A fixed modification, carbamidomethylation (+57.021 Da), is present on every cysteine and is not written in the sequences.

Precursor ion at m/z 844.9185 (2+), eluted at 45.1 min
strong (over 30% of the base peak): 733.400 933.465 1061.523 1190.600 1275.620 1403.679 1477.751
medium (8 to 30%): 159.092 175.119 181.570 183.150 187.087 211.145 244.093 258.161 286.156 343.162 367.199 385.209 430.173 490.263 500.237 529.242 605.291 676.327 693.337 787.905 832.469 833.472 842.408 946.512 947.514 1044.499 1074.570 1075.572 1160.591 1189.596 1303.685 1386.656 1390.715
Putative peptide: VWQDVQSK[+42.0106]ADSVER
P(correct): 0.99
Cleavages seen: 10 of 13 | Taxon: Saccharomyces cerevisiae | Neutral mass: 1687.822 Da
Fragment assignments: 1061.523 [y(9)], 933.465 [y(8)], 1275.620 [y(11)], 1403.679 [y(12)], 1160.591 [y(10)], 286.156 [b(2)], 676.327 [y(6)], 258.161 [a(2)], 490.263 [y(4)], 175.119 [y(1)], 529.242 [b(4)], 1386.656 [y(12)-NH3], 1044.499 [y(9)-NH3], 605.291 [y(5)], 244.093 [int QD], 343.162 [int QDV], 430.173 [int WQD], 159.092 [immonium W], 693.337 [b(12)²⁺]

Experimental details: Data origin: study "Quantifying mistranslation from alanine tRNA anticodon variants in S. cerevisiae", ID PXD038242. Taxonomy: Saccharomyces cerevisiae. Bead-beating lysis, reduction/alkylation, LysC digestion (or Sulfo-NHS acetylation plus trypsin for Lys variants), C18 stage-tip desalting; C18 nanoLC 95-min gradient, Orbitrap Eclipse data-dependent HCD MS/MS. Sample conditions: material: cells; medium: medium lacking leucine and uracil. Protein cleavage by trypsin. Run on Orbitrap Eclipse, fragmented with HCD.